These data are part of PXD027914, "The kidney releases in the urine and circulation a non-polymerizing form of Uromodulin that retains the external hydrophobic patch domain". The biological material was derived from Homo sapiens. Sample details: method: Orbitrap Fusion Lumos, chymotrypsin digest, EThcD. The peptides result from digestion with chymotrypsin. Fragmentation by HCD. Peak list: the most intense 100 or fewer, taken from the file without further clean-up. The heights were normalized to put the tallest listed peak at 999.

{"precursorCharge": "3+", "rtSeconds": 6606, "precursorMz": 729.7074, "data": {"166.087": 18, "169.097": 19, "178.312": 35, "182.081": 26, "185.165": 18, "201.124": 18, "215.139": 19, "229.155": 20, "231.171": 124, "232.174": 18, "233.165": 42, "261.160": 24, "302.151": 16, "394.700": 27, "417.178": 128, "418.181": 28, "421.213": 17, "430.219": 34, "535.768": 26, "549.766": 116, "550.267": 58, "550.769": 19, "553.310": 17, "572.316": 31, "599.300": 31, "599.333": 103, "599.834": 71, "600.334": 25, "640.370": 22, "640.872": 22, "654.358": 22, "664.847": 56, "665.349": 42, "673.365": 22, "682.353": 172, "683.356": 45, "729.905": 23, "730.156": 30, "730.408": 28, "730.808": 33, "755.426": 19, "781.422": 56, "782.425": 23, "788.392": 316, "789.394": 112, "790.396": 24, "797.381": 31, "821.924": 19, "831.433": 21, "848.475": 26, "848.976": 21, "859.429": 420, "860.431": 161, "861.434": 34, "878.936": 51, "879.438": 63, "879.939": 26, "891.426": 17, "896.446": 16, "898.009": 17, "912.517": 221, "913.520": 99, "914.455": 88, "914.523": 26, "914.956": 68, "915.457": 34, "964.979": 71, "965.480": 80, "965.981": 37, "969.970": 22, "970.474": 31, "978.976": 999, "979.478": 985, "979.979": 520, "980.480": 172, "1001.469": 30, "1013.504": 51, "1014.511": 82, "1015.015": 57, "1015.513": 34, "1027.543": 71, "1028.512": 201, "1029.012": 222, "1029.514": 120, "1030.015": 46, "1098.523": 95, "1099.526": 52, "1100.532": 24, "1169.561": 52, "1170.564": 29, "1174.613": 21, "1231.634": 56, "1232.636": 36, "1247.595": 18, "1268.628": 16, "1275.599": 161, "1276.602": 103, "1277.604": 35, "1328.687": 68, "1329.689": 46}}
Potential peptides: {"GSRGTITDAPGFDPLRDAEVL": "99%"}
PTMs: none
Theoretical neutral mass: 2186.0968 Da
Share of listed intensity explained: 79%
Cleavages seen: 12 of 20
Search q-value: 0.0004
Source protein: Annexin A11 (ANXA11, P50995)
Residues: 189-209
Order not shown by the fragments: G1-I6, P14-D17
Peak assignments:
169.097,int(AP)
215.139,int(TI)
231.171,y(2)
232.174,y(2)+i
302.151,int(PGF)
394.700,b(8)²⁺
417.178,int(PGFD)
418.181,int(PGFD)+i
421.213,b(9)-H2O²⁺
430.219,b(9)²⁺
553.310,int(PLRDA)
572.316,b(6)
664.847,y(12)²⁺
665.349,y(12)²⁺+i
673.365,b(7)
682.353,int(PLRDAE)
683.356,int(PLRDAE)+i
788.392,b(8)
789.394,b(8)+i
790.396,b(8)+2i
831.433,a(9)
859.429,b(9)
860.431,b(9)+i
861.434,b(9)+2i
878.936,b(17)²⁺
879.438,b(17)²⁺+i
879.939,b(17)²⁺+2i
912.517,y(8)
913.520,y(8)+i
914.455,b(18)²⁺
914.523,y(8)+2i
914.956,b(18)²⁺+i
915.457,b(18)²⁺+2i
969.970,b(19)-H2O²⁺
970.474,b(19)-H2O²⁺+i
978.976,b(19)²⁺
979.478,b(19)²⁺+i
979.979,b(19)²⁺+2i
980.480,b(19)²⁺+3i
1013.504,b(11)
1027.543,y(9)
1028.512,b(20)²⁺
1029.012,b(20)²⁺+i
1029.514,b(20)²⁺+2i
1030.015,b(20)²⁺+3i
1174.613,y(10)
1231.634,y(11)
1232.636,y(11)+i
1275.599,b(13)
1276.602,b(13)+i
1277.604,b(13)+2i
1328.687,y(12)
1329.689,y(12)+i